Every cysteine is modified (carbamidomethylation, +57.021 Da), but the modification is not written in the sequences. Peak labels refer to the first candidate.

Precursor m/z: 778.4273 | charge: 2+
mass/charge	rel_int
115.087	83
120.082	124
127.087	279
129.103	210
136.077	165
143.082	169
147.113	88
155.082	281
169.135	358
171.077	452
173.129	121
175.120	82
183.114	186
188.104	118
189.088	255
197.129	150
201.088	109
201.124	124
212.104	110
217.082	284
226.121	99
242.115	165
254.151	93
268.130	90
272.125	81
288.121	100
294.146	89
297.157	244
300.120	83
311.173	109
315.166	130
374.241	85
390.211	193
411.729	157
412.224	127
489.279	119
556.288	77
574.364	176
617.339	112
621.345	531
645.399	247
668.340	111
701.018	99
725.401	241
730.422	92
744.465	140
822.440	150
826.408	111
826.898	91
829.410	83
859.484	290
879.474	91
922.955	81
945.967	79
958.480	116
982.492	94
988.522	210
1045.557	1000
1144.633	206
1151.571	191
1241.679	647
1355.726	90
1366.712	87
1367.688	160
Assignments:
147.113  y1
374.241  y3
574.364  y5
645.399  y6
744.465  y7
859.484  y8
988.522  y9
1045.557  y10
1144.633  y11
1241.679  y12
621.345  y12 2+
1355.726  y13
201.124  b2
315.166  b3
412.224  b4
982.492  b10
129.103  y1-H2O
183.114  b2-H2O
297.157  b3-H2O
173.129  a2
169.135  int PV-CO
197.129  int PV
212.104  int NP
254.151  int PVG
311.173  int NPV
Putative IDs:
1. VTNPVGEDVASLNIK | 0.99
PTMs: none | Chemical formula: C67H114N18O24 | Cleavages seen: 11 of 14 | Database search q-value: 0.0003 | Organism: Pogona vitticeps | Stretches of unproven order: V1-T2, S11-L12, N13-I14

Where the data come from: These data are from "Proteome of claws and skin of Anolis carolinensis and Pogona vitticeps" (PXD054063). Species listed for the study: Anolis carolinensis and Pogona vitticeps. Sample conditions: material: back skin. enzyme=trypsin. The mass spectrometer used was Orbitrap Exploris 480, with HCD as the fragmentation method.